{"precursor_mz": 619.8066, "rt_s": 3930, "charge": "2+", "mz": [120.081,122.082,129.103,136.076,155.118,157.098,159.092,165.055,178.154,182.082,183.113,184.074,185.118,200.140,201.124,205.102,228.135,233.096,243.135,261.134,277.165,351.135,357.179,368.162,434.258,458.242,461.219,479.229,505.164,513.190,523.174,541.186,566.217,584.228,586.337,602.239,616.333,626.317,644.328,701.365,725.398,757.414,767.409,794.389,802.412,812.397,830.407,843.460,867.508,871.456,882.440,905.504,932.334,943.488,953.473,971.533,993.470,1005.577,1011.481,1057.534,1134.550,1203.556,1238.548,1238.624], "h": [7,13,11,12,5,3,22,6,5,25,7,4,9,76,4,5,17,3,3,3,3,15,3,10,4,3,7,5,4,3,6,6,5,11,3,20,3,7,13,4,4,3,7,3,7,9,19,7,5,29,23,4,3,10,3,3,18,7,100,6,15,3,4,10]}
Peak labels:
y1	182.082
y2	368.162
y6	767.409
y7	882.440
y8	1011.481
b2	228.135
b3	357.179
b8	871.456
b9	1057.534
y8-H2O	993.470
a2	200.140
a8	843.460
IE internal	243.135
TGLW internal	458.242
imm. Y	136.076
imm. W	159.092
Top hit: NIEDKTGLWY
Certainty: confident
Also possible: none in contention
Modifications: none
Precursor mass error: +0.6 ppm
Share of listed intensity explained: 54%
Cleavages seen: 5 of 9
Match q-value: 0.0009
Source protein: Sodium-coupled neutral amino acid symporter 2 (SLC38A2, Q96QD8)
Residues: 182-191
Species: Homo sapiens
Residues whose order the peaks leave open: N1-I2, K5-L8

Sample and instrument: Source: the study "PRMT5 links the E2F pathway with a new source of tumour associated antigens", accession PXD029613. The sample comes from Homo sapiens. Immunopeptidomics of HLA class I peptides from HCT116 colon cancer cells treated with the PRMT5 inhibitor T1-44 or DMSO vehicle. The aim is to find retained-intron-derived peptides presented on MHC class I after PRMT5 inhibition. Sample conditions: strain: HCT116; material: colon cancer cells. Which protease was used? None; the peptides were measured undigested. The instrument used was Orbitrap Fusion Lumos.